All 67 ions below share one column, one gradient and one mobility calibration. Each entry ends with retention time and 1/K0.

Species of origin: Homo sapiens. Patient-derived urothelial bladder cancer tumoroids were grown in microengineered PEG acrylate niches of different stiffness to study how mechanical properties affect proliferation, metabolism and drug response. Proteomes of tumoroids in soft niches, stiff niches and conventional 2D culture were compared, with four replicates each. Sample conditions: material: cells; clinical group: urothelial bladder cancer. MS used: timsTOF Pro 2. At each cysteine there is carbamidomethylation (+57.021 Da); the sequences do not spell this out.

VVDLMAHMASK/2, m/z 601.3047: 21.4 min, 1/K0 0.916
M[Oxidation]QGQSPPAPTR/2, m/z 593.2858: 7.1 min, 1/K0 0.843
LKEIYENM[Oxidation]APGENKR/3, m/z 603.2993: 10.0 min, 1/K0 0.802
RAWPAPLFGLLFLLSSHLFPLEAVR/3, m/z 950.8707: 42.4 min, 1/K0 1.185
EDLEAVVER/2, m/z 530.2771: 21.6 min, 1/K0 0.833
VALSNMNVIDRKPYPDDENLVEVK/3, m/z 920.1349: 29.1 min, 1/K0 1.028
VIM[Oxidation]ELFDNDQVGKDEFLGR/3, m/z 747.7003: 32.8 min, 1/K0 0.954
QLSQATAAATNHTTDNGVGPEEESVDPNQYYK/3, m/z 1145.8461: 21.8 min, 1/K0 1.040
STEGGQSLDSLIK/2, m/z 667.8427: 26.0 min, 1/K0 0.924
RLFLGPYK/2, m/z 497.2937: 21.9 min, 1/K0 0.821
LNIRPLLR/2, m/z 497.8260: 24.4 min, 1/K0 0.840
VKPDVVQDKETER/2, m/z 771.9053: 7.4 min, 1/K0 0.987
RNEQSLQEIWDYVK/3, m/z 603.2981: 34.4 min, 1/K0 0.827
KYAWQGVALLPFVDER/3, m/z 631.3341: 39.5 min, 1/K0 0.835
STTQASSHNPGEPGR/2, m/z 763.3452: 5.5 min, 1/K0 0.962
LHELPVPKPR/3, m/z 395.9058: 13.9 min, 1/K0 0.769
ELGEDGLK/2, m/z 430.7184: 12.8 min, 1/K0 0.768
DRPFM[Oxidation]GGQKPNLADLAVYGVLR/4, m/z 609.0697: 35.5 min, 1/K0 0.885
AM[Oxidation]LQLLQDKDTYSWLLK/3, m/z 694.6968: 37.3 min, 1/K0 0.863
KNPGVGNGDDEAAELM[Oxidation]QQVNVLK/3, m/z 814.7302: 28.1 min, 1/K0 1.009
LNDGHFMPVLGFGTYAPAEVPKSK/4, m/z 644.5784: 33.8 min, 1/K0 0.917
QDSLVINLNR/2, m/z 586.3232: 27.0 min, 1/K0 0.869
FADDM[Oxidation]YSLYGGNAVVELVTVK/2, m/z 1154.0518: 40.4 min, 1/K0 1.218
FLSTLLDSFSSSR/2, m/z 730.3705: 38.7 min, 1/K0 0.989
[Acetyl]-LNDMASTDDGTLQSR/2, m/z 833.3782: 21.7 min, 1/K0 1.032
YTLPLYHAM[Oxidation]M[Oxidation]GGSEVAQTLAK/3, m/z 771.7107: 29.7 min, 1/K0 1.002
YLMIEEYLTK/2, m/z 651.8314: 37.2 min, 1/K0 0.951
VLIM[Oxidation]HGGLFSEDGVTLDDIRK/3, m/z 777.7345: 31.2 min, 1/K0 1.013
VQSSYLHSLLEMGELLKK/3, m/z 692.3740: 38.8 min, 1/K0 0.921
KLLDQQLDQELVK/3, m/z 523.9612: 25.9 min, 1/K0 0.758
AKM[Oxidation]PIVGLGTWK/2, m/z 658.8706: 24.4 min, 1/K0 0.922
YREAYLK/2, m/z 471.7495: 9.7 min, 1/K0 0.806
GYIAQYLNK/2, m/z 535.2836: 23.6 min, 1/K0 0.826
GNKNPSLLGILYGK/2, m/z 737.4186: 33.4 min, 1/K0 0.989
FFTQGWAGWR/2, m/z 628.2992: 35.0 min, 1/K0 0.885
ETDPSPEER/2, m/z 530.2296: 6.5 min, 1/K0 0.808
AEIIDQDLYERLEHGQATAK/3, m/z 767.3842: 29.0 min, 1/K0 0.952
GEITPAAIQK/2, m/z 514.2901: 15.3 min, 1/K0 0.809
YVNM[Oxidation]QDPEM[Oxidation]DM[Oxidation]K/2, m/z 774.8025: 8.1 min, 1/K0 0.952
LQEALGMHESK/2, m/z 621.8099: 11.6 min, 1/K0 0.931
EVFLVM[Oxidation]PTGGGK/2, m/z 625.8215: 25.1 min, 1/K0 0.883
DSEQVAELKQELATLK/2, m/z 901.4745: 33.9 min, 1/K0 1.157
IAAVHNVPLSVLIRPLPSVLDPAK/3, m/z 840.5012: 38.8 min, 1/K0 1.034
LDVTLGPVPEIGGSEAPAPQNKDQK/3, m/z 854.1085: 31.1 min, 1/K0 1.066
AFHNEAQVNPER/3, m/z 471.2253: 9.0 min, 1/K0 0.760
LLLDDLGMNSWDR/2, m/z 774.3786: 39.3 min, 1/K0 1.010
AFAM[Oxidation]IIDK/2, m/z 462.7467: 21.6 min, 1/K0 0.767
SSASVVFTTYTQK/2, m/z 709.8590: 24.2 min, 1/K0 0.936
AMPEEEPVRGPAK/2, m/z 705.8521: 10.7 min, 1/K0 0.944
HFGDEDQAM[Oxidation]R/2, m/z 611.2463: 7.0 min, 1/K0 0.855
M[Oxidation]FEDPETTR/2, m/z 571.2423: 12.0 min, 1/K0 0.850
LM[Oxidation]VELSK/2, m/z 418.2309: 17.0 min, 1/K0 0.796
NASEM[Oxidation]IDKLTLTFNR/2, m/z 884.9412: 30.0 min, 1/K0 1.092
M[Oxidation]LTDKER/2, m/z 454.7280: 5.0 min, 1/K0 0.781
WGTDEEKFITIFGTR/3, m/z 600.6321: 36.4 min, 1/K0 0.835
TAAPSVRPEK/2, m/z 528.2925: 6.9 min, 1/K0 0.813
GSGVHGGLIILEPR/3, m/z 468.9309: 27.2 min, 1/K0 0.761
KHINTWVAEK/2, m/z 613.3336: 9.8 min, 1/K0 0.895
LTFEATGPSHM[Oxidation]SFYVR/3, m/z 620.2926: 26.5 min, 1/K0 0.829
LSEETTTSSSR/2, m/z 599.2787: 6.5 min, 1/K0 0.845
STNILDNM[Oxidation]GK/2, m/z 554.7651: 13.2 min, 1/K0 0.827
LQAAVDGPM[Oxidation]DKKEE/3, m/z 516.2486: 9.0 min, 1/K0 0.778
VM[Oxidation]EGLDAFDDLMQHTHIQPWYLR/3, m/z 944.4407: 41.0 min, 1/K0 1.068
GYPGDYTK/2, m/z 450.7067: 10.2 min, 1/K0 0.758
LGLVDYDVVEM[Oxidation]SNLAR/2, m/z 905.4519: 34.4 min, 1/K0 1.100
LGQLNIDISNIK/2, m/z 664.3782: 32.6 min, 1/K0 0.942
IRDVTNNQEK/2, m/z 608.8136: 5.6 min, 1/K0 0.872